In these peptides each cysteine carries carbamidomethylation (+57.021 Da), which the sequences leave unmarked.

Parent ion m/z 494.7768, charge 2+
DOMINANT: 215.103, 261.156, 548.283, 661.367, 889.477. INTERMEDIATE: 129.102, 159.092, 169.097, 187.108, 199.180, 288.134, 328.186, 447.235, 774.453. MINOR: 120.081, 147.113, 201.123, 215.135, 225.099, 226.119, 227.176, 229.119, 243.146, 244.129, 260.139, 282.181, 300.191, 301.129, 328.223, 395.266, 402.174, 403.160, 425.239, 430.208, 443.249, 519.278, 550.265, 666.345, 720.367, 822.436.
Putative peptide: VDIITWNK - 0.99
PTMs: none
Chemical formula: C46H73N11O13
Theoretical neutral mass: 987.5389 Da
Error: +0.1 ppm
Explained intensity: 83%
Protein match: Lipase member H (LIPH, Q8WWY8)
Location: 333-340
Taxon: Homo sapiens
Neutral mass: 987.539 Da
Order taken from the database: none
Explained peaks:
147.113,y1
261.156,y2
447.235,y3
548.283,y4
661.367,y5
774.453,y6
889.477,y7
215.103,b2
328.186,b3
129.102,y1-18
243.146,y2-18
244.129,y2-17
430.208,y3-17
187.108,a2
300.191,a3
199.180,int II-28
201.123,int DI-28
227.176,int II
229.119,int DI
260.139,int TW-28
288.134,int TW
301.129,int WN
328.223,int IIT
402.174,int TWN
443.249,int DIIT
159.092,imm W

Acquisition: The biological material was derived from Homo sapiens. The fragments were produced by HCD.